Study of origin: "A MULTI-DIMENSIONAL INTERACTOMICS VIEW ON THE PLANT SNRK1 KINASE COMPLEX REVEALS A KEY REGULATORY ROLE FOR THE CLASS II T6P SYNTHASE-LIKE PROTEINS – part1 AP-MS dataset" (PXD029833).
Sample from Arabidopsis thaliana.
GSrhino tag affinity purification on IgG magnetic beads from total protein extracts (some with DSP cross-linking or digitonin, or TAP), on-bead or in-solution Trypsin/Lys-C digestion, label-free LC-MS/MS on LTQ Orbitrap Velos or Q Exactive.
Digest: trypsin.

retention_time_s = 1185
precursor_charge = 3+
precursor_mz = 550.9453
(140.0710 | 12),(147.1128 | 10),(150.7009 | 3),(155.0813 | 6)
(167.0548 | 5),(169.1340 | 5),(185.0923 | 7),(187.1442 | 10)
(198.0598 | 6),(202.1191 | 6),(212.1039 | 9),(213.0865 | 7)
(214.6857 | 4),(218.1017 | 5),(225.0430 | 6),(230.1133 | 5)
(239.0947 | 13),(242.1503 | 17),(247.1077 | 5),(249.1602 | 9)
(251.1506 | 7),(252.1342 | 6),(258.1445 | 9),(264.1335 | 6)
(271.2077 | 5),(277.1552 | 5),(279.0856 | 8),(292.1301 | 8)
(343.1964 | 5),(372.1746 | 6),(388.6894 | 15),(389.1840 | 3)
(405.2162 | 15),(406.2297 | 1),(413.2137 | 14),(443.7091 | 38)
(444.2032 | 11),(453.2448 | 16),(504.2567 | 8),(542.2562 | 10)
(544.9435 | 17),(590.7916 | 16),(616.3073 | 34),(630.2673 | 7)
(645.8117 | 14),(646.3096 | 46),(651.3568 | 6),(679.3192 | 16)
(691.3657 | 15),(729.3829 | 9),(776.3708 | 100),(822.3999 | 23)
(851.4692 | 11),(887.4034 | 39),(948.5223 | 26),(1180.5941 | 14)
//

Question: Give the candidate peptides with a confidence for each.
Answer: QTIQYIQPHEHEK, firm

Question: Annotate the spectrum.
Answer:
y6 776.37
y10-NH3 2+ 646.31
y7-NH3 887.40
y7-H2O 2+ 443.71
b5-H2O 616.31
int(IQ) 242.15
precursor-H2O 3+ 544.94
y9 2+ 590.79
b4-H2O 453.24
y5 679.32
int(IQY) 405.22
y6 2+ 388.69
y3 413.21
y10-H2O 2+ 645.81
y7-NH3 2+ 444.20
y1 147.11
y4 542.26
b2-H2O 212.10
y2-H2O 258.14
b6-H2O 729.38
int(YI-CO) 249.16
int(QY) 292.13
b2-NH3 213.09
int(PHEHE) 630.27
int(QY-CO) 264.13
a2 202.12
b2 230.11
b3 343.20
int(YI) 277.16

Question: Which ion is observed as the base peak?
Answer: m/z 776.3708: y6, the last 6 residues (PHEHEK), charge 1+.

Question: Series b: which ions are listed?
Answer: b2 and b3.